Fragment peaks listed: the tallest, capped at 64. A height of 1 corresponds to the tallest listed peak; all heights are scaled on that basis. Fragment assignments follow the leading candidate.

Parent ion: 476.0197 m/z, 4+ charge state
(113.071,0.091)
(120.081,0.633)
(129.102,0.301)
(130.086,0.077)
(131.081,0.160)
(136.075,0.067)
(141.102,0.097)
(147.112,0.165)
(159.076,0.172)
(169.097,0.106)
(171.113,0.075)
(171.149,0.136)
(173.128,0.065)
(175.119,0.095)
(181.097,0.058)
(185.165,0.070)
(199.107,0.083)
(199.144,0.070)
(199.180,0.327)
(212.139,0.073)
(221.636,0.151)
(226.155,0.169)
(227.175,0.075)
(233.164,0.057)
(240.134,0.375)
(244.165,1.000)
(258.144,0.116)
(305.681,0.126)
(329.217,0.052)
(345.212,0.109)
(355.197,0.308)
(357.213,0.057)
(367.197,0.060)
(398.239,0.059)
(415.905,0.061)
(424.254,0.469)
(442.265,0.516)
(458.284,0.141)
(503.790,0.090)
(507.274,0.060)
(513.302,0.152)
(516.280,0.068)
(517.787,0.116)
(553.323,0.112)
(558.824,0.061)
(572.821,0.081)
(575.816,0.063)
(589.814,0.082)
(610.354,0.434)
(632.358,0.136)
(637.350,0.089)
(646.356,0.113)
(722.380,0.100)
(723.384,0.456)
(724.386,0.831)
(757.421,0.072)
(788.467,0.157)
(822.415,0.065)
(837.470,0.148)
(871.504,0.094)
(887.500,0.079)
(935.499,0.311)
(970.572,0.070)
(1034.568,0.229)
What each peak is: 147.112 -> y1+, 244.165 -> y2+, 345.212 -> y3+, 442.265 -> y4+, 221.636 -> y4++, 513.302 -> y5+, 610.354 -> y6+, 305.681 -> y6++, 757.421 -> y7+, 159.076 -> b2+, 258.144 -> b3+, 357.213 -> b4+, 516.280 -> b10++, 572.821 -> b11++, 646.356 -> b12++, 129.102 -> y1-H2O+, 130.086 -> y1-NH3+, 226.155 -> y2-H2O+, 424.254 -> y4-H2O+, 240.134 -> b3-H2O+, 507.274 -> b10-H2O++, 637.350 -> b12-H2O++, 131.081 -> a2+, 329.217 -> a4+, 141.102 -> internal PA-CO, 169.097 -> internal PA, 171.113 -> internal PT-CO, 171.149 -> internal VV-CO, 181.097 -> internal PT-H2O, 199.107 -> internal PT, 199.144 -> internal VV, 367.197 -> internal PAPT, 120.081 -> imm. F
Peptide matches:
1. GTVVM[Oxidation]KDGKVIFPAPTPK (confident, 99%)
Mods: oxidation on M5
Formula: C87H145N21O24S
Theoretical neutral mass: 1900.0492 Da
Error: +0.3 ppm
Matched intensity: 58%
Bond coverage: 11 of 17
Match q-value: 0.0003
Organism: Homo sapiens
Neutral mass: 1900.050 Da

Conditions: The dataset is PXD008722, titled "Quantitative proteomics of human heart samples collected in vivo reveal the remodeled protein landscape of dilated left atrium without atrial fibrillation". This one is from Homo sapiens. The sample: material: right atrium biopsy; clinical group: mitral valve regurgitation; fraction: 12. Digestion protease: trypsin. Setup: Q Exactive, HCD.